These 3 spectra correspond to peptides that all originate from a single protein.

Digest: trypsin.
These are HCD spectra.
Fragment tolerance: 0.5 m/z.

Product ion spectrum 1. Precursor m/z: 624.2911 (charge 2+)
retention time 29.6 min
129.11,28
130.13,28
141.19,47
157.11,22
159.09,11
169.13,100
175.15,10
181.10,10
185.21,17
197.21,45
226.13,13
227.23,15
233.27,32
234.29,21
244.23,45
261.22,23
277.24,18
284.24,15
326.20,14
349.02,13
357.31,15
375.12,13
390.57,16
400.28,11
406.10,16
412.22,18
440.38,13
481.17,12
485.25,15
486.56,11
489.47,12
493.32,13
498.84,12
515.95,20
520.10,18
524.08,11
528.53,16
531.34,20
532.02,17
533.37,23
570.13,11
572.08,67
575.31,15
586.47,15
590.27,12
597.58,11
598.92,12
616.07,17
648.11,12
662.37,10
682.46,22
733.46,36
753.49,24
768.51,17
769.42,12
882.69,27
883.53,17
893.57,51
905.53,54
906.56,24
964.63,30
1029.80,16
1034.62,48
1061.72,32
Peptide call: DAPAGSDTALDSK
Chance of being right: 99%
Ions assigned: 169.13 is b2-H2O+; 234.29 is y2+; 284.24 is b3+; 412.22 is b5+; 531.34 is y11++; 533.37 is y5+; 768.51 is b9-H2O+; 893.57 is y9+; 964.63 is y10+; 1061.72 is y11+

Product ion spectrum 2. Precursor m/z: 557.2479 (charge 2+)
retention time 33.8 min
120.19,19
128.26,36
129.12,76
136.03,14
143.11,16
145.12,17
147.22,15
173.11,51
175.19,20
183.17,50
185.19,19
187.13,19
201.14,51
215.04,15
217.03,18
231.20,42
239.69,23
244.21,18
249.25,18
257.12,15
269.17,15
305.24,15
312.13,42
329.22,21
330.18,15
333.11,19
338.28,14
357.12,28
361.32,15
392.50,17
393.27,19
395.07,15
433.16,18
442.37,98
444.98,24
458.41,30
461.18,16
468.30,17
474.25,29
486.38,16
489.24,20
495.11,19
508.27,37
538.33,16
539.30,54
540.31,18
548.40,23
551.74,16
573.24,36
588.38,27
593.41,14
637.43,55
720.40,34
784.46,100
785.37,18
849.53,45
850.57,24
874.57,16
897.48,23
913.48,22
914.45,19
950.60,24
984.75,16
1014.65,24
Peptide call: VTEFEDAM[Oxidation]R
Chance of being right: 99%
Ions assigned: 120.19 is imm F; 173.11 is a2+; 175.19 is y1+; 183.17 is b2-H2O+; 201.14 is b2+; 305.24 is y2-NH3+; 312.13 is b3-H2O+; 393.27 is y3+; 508.27 is y4+; 548.40 is prec-H2O++; 588.38 is b5-H2O+; 637.43 is y5+; 784.46 is y6+; 785.37 is y6+ isotope; 913.48 is y7+; 1014.65 is y8+

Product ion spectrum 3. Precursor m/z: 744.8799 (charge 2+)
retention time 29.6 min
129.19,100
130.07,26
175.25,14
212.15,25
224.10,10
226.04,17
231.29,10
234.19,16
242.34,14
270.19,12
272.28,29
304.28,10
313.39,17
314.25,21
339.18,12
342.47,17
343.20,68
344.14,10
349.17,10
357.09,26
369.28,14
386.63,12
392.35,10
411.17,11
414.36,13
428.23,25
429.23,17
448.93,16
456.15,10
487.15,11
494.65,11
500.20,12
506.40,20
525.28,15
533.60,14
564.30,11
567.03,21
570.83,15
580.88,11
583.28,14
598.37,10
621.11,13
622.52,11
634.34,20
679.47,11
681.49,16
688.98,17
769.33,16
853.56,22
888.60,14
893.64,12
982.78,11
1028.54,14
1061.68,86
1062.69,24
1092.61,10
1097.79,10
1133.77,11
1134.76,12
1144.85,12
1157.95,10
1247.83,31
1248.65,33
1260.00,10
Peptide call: LKDAPAGSDTALDSK
Chance of being right: 99%
Ions assigned: 129.19 is y1-H2O+; 224.10 is b2-H2O+; 234.19 is y2+; 242.34 is b2+; 339.18 is b3-H2O+; 349.17 is y3+; 357.09 is b3+; 411.17 is b4-NH3+; 428.23 is b4+; 525.28 is b5+; 567.03 is y12++; 634.34 is y6+; 893.64 is y9+; 1061.68 is y11+; 1062.69 is y11+ isotope; 1247.83 is y13+

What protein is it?
Cysteine--tRNA ligase (cysS, Q9RTT6).

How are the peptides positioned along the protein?
LKDAPAGSDTALDSK (355-369), DAPAGSDTALDSK (357-369), VTEFEDAMR (374-382).

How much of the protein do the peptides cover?
24 of 498 residues, which is 5%.